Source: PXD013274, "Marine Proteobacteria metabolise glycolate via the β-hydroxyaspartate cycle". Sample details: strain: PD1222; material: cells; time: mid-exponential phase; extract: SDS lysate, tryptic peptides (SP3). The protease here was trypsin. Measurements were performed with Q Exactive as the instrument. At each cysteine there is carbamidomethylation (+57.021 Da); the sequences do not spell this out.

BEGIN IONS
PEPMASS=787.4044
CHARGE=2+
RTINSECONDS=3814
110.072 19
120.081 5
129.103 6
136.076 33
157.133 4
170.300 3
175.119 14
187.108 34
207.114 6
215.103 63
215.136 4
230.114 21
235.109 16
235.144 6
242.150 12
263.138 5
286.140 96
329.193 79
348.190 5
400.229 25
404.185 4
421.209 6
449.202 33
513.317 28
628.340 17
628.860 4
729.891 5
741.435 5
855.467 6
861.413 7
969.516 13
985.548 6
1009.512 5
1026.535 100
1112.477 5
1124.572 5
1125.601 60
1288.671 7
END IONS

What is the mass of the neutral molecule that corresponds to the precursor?
1572.794 Da [(m/z − 1.00728) × 2].

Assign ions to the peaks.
[(175.119, "y1"), (329.193, "y3"), (400.229, "y4"), (513.317, "y5"), (628.340, "y6"), (741.435, "y7"), (855.467, "y8"), (969.516, "y9"), (1026.535, "y10"), (1125.601, "y11"), (1288.671, "y12"), (729.891, "y14^2"), (215.103, "b2"), (286.140, "b3"), (449.202, "b4"), (1009.512, "y10-NH3"), (187.108, "a2"), (421.209, "a4"), (207.114, "int. AY-CO"), (235.109, "int. AY"), (235.144, "int. YV-CO"), (263.138, "int. YV"), (136.076, "imm Y")]

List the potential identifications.
DVAYVGNNIDLAPGR
Conf.: 99%

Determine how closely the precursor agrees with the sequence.
Compared with the calculated m/z (787.4021), the error amounts to +2.9 ppm.

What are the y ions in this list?
y1, y3, y4, y5, y6, y7, y8, y9, y10, y11, y12 and y14.